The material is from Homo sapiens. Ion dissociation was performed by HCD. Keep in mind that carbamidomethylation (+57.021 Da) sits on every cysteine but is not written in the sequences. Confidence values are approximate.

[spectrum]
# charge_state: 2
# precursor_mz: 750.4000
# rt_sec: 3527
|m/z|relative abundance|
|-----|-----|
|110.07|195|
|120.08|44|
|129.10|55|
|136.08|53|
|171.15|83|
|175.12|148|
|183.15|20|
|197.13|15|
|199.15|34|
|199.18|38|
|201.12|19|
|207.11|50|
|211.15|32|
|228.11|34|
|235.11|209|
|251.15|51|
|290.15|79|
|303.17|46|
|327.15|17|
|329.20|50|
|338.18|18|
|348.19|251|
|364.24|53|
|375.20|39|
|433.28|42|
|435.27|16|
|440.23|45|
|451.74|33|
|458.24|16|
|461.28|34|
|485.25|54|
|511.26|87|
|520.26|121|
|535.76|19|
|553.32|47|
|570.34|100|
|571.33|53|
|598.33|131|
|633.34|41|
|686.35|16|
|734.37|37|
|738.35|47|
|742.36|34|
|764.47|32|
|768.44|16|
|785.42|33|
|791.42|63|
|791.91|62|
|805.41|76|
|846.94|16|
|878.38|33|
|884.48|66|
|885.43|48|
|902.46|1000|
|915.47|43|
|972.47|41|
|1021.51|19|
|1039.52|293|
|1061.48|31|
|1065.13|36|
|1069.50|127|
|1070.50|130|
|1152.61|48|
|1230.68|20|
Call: YALIHPATTLEDR
Estimated confidence: 99%
Runners-up: none found
Error: +5.0 ppm
Matched intensity: 66%
Source protein: Protein Smaug homolog 2 (SAMD4B, Q5PRF9)
Protein positions: 128-140
Species: Homo sapiens
Measured neutral mass: 1498.785 Da
Assigned peaks:
| m/z | ion |
|---|---|
| 902.46 | y8 |
| 1039.52 | y9 |
| 348.19 | b3 |
| 235.11 | b2 |
| 110.07 | H immonium |
| 175.12 | y1 |
| 598.33 | b5 |
| 520.26 | y9++ |
| 570.34 | a5 |
| 511.26 | y9-H2O++ |
| 290.15 | y2 |
| 805.41 | y7 |
| 364.24 | int(LIH) |
| 136.08 | Y immonium |
| 251.15 | int(IH) |
| 207.11 | a2 |
| 885.43 | y8-NH3 |
| 1152.61 | y10 |
| 433.28 | a4 |
| 633.34 | y11++ |
| 734.37 | y6 |
| 461.28 | b4 |
| 451.74 | y8++ |
| 1021.51 | y9-H2O |
| 435.27 | int(ALIH) |